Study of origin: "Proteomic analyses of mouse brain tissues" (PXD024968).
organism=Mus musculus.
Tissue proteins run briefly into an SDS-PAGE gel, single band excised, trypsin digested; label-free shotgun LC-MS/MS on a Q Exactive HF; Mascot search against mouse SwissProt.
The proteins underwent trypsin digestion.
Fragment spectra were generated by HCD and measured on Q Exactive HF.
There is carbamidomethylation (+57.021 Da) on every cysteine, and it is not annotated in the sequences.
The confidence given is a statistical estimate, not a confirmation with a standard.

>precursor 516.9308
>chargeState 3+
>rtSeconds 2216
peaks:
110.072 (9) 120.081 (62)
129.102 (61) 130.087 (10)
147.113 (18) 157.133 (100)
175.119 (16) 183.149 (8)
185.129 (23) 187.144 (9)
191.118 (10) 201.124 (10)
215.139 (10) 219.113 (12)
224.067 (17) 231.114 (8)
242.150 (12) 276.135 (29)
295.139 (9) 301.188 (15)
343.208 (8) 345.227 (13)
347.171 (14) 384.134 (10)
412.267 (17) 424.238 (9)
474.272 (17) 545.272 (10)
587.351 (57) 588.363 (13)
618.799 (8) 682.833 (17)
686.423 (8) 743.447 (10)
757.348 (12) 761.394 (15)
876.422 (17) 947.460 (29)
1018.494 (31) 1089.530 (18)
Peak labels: 110.072 immonium H, 120.081 immonium F, 129.102 y1-18, 130.087 y1-17, 147.113 y1, 157.133 a2, 185.129 b2, 191.118 int. AF-28, 219.113 int. AF, 242.150 b3, 276.135 int. GAF, 347.171 int. GAFA, 412.267 y3, 545.272 y10(2+), 618.799 y11(2+), 682.833 y13(2+), 761.394 y6, 876.422 y7, 947.460 y8, 1018.494 y9, 1089.530 y10
Assignment: AIGAFAAADSFDHKK
Confidence in the match: 99%
Elemental formula: C70H105N19O21 | Explained intensity: 67% | Cleavages seen: 10 of 14 | Protein match: Parvalbumin alpha (Pvalb, P32848) | Protein's organism: Mus musculus